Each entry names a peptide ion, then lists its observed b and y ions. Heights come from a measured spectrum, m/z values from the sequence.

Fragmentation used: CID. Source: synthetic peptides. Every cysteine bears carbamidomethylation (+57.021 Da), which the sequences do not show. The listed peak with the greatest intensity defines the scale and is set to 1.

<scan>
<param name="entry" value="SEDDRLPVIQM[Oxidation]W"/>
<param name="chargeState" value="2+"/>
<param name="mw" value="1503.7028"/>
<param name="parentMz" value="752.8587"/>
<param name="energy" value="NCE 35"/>
<moz>217.082 332.109 352.133 358.664 407.190 447.136 456.725 480.191 513.267 577.296 587.308 593.275 603.237 644.821 650.814 692.344 709.343 716.321 789.396 813.374 902.480 912.442 1025.526 1058.582 1153.585 1173.609 1288.635 1300.620</moz>
<int>0.001 0.005 0.278 0.001 0.002 0.007 0.004 0.317 0.011 0.044 0.022 0.318 0.103 0.017 0.680 0.020 0.001 0.691 0.585 0.023 0.074 0.606 1.000 0.013 0.324 0.012 0.012 0.036</int>
<label>"b_2" "b_3" "y_2" "b_6^2" "b_7^2" "b_4" "b_8^2" "y_3" "b_9^2" "b_10^2" "y_9^2" "y_4" "b_5" "y_10^2" "b_11^2" "y_5" "y_11^2" "b_6" "y_6" "b_7" "y_7" "b_8" "b_9" "y_8" "b_10" "y_9" "y_10" "b_11"</label>
</scan>

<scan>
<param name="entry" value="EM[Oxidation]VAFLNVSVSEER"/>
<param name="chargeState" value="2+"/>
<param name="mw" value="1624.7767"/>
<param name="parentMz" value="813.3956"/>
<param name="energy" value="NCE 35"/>
<moz>277.085 304.162 376.154 403.206 433.204 447.191 460.228 520.236 590.304 594.259 619.305 625.822 675.357 706.337 707.343 748.874 805.405 821.386 919.448 920.455 1007.487 1032.532 1106.555 1179.600 1193.587 1250.638 1322.630 1349.706 1451.672 1496.741</moz>
<int>0.041 0.083 0.054 0.002 0.076 0.073 0.004 0.650 0.007 0.124 0.185 0.019 0.033 1.000 0.375 0.019 0.293 0.013 0.896 0.422 0.044 0.810 0.124 0.554 0.034 0.253 0.016 0.147 0.020 0.001</int>
<label>"b_2" "y_2" "b_3" "y_7^2" "y_3" "b_4" "y_8^2" "y_4" "y_10^2" "b_5" "y_5" "y_11^2" "y_12^2" "y_6" "b_6" "y_13^2" "y_7" "b_7" "y_8" "b_8" "b_9" "y_9" "b_10" "y_10" "b_11" "y_11" "b_12" "y_12" "b_13" "y_13"</label>
</scan>

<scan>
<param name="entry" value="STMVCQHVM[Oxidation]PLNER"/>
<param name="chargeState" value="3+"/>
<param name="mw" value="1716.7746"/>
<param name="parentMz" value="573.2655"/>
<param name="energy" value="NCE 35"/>
<moz>175.119 189.087 266.148 304.162 314.674 320.127 388.192 418.204 419.196 437.726 472.210 506.256 531.289 545.728 570.285 579.227 594.254 628.341 650.300 650.796 699.834 707.285 707.817 765.355 772.339 775.377 815.879 844.344 874.445 943.412</moz>
<int>0.009 0.038 0.001 0.002 0.024 0.057 0.003 0.018 0.060 0.026 0.007 0.074 0.011 0.089 0.003 0.004 0.004 0.082 0.537 0.537 0.846 0.012 0.001 1.000 0.020 0.018 0.012 0.021 0.005 0.004</int>
<label>"y_1" "b_2" "y_4^2" "y_2" "y_5^2" "b_3" "y_6^2" "y_3" "b_4" "y_7^2" "b_8^2" "y_8^2" "y_4" "b_9^2" "y_9^2" "b_5" "b_10^2" "y_5" "y_10^2" "b_11^2" "y_11^2" "b_6" "b_12^2" "y_12^2" "b_13^2" "y_6" "y_13^2" "b_7" "y_7" "b_8"</label>
</scan>

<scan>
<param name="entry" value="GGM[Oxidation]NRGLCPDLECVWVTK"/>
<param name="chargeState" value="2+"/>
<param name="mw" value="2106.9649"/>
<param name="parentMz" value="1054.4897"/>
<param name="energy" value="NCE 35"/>
<moz>347.229 376.129 480.213 532.230 533.308 537.726 575.284 589.251 594.268 632.377 658.790 702.335 703.826 738.805 760.368 788.339 788.879 792.407 862.366 866.929 881.379 921.450 923.951 930.913 959.419 981.437 997.468 1025.979 1034.534 1074.446 1149.561 1187.530 1246.614 1316.572 1406.644 1476.603 1519.728 1575.671 1576.750 1732.851 1761.751 1846.894 1860.819 1961.867</moz>
<int>0.060 0.003 0.010 0.054 0.336 0.010 0.014 0.026 0.043 0.109 0.028 0.145 0.062 0.040 0.024 0.193 0.193 0.341 0.309 0.098 0.278 0.197 0.089 0.381 0.085 0.248 0.108 0.100 1.000 0.669 0.026 0.158 0.445 0.399 0.177 0.096 0.023 0.516 0.278 0.025 0.261 0.009 0.323 0.035</int>
<label>"y_3" "b_4" "b_9^2" "b_5" "y_4" "b_10^2" "y_9^2" "b_6" "b_11^2" "y_5" "b_12^2" "b_7" "y_11^2" "b_13^2" "y_12^2" "b_14^2" "y_13^2" "y_6" "b_8" "y_14^2" "b_15^2" "y_7" "y_15^2" "b_16^2" "b_9" "b_17^2" "y_16^2" "y_17^2" "y_8" "b_10" "y_9" "b_11" "y_10" "b_12" "y_11" "b_13" "y_12" "b_14" "y_13" "y_14" "b_15" "y_15" "b_16" "b_17"</label>
</scan>

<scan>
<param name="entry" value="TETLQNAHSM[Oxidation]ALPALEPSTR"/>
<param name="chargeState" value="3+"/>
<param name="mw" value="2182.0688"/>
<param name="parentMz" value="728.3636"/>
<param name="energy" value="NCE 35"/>
<moz>231.098 276.167 332.145 363.199 387.211 435.738 445.229 448.217 460.251 492.280 527.798 565.251 573.288 589.294 600.769 601.316 644.832 657.311 687.331 702.378 705.838 713.361 741.356 748.880 758.368 773.415 797.898 805.901 862.420 870.468 895.427 910.946 926.473 954.462 976.997 982.459 983.552 1004.986 1041.518 1054.589 1129.494 1200.531 1201.625 1288.657 1313.615</moz>
<int>0.012 0.001 0.011 0.002 0.001 0.346 0.006 0.001 0.123 0.018 0.012 0.020 0.010 0.071 0.252 0.252 0.021 0.661 0.006 0.081 0.028 0.019 0.039 0.016 0.006 0.040 0.063 0.052 0.097 1.000 0.010 0.003 0.060 0.006 0.239 0.009 0.018 0.008 0.001 0.009 0.005 0.018 0.014 0.001 0.114</int>
<label>"b_2" "y_2" "b_3" "y_3" "y_7^2" "y_8^2" "b_4" "b_8^2" "y_4" "y_9^2" "y_10^2" "b_10^2" "b_5" "y_5" "b_11^2" "y_11^2" "y_12^2" "b_12^2" "b_6" "y_6" "b_13^2" "y_13^2" "b_14^2" "y_14^2" "b_7" "y_7" "b_15^2" "y_15^2" "b_16^2" "y_8" "b_8" "b_17^2" "y_17^2" "b_18^2" "y_18^2" "b_9" "y_9" "b_19^2" "y_19^2" "y_10" "b_10" "b_11" "y_11" "y_12" "b_12"</label>
</scan>

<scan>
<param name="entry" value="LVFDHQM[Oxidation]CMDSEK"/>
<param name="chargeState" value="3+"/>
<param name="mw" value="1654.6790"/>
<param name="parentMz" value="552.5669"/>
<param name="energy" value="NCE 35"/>
<moz>213.160 239.611 276.155 305.131 360.228 363.187 385.146 444.208 458.664 475.255 478.214 522.693 524.223 591.223 609.255 612.314 647.257 648.736 690.773 722.271 740.373 755.294 769.286 771.805 887.408 916.321 1044.380 1047.439 1178.479 1181.438 1293.506</moz>
<int>0.052 0.001 0.001 0.001 0.003 0.008 0.002 0.007 0.003 0.003 0.008 0.008 0.018 0.024 0.004 0.002 0.006 0.038 0.015 1.000 0.003 0.004 0.008 0.065 0.001 0.002 0.001 0.001 0.001 0.001 0.001</int>
<label>"b_2" "y_4^2" "y_2" "y_5^2" "b_3" "y_3" "y_6^2" "b_7^2" "y_7^2" "b_4" "y_4" "y_8^2" "b_8^2" "y_9^2" "y_5" "b_5" "b_10^2" "y_10^2" "b_11^2" "y_11^2" "b_6" "b_12^2" "y_6" "y_12^2" "b_7" "y_7" "y_8" "b_8" "b_9" "y_9" "b_10"</label>
</scan>

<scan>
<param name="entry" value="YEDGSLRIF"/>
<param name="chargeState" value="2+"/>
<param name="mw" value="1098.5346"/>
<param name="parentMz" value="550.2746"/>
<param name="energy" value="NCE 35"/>
<moz>166.086 279.170 293.113 318.197 404.222 408.140 411.193 435.271 465.162 467.735 468.743 635.388 665.278 692.409 807.436 821.379 934.463 936.479</moz>
<int>0.063 0.074 0.404 0.004 0.011 0.096 0.068 0.098 0.036 0.273 0.084 0.054 0.021 0.148 1.000 0.102 0.164 0.045</int>
<label>"y_1" "y_2" "b_2" "y_5^2" "y_7^2" "b_3" "b_7^2" "y_3" "b_4" "b_8^2" "y_8^2" "y_5" "b_6" "y_6" "y_7" "b_7" "b_8" "y_8"</label>
</scan>

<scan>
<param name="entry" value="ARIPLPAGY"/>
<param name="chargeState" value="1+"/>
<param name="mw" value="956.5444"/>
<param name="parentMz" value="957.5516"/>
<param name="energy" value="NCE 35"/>
<moz>310.140 341.230 407.193 438.282 520.277 551.366 617.329 648.419 719.456 730.413 776.478 886.515</moz>
<int>0.021 0.144 1.000 0.016 0.061 0.269 0.392 0.029 0.097 0.245 0.723 0.059</int>
<label>"y_3" "b_3" "y_4" "b_4" "y_5" "b_5" "y_6" "b_6" "b_7" "y_7" "b_8" "y_8"</label>
</scan>

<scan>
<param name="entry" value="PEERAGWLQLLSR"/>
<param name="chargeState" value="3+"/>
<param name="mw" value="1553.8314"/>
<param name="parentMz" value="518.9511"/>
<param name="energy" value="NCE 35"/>
<moz>175.119 188.121 227.103 244.663 256.627 262.151 292.145 308.692 320.656 356.145 365.235 375.235 413.696 458.274 470.238 486.785 488.319 512.246 534.267 583.283 590.809 600.354 616.378 640.305 647.351 664.875 690.867 729.397 729.462 826.384 915.541 939.468 972.562 1043.600 1067.527 1180.611</moz>
<int>0.049 0.008 0.117 0.049 0.022 0.191 0.028 0.041 0.017 0.074 0.067 0.630 0.300 0.037 0.620 0.024 1.000 0.086 0.410 0.049 0.340 0.166 0.946 0.087 0.037 0.510 0.017 0.932 0.932 0.368 0.010 0.218 0.007 0.008 0.054 0.003</int>
<label>"y_1" "y_3^2" "b_2" "y_4^2" "b_4^2" "y_2" "b_5^2" "y_5^2" "b_6^2" "b_3" "y_6^2" "y_3" "b_7^2" "y_7^2" "b_8^2" "y_8^2" "y_4" "b_4" "b_9^2" "b_5" "b_10^2" "y_10^2" "y_5" "b_6" "b_11^2" "y_11^2" "b_12^2" "y_12^2" "y_6" "b_7" "y_7" "b_8" "y_8" "y_9" "b_9" "b_10"</label>
</scan>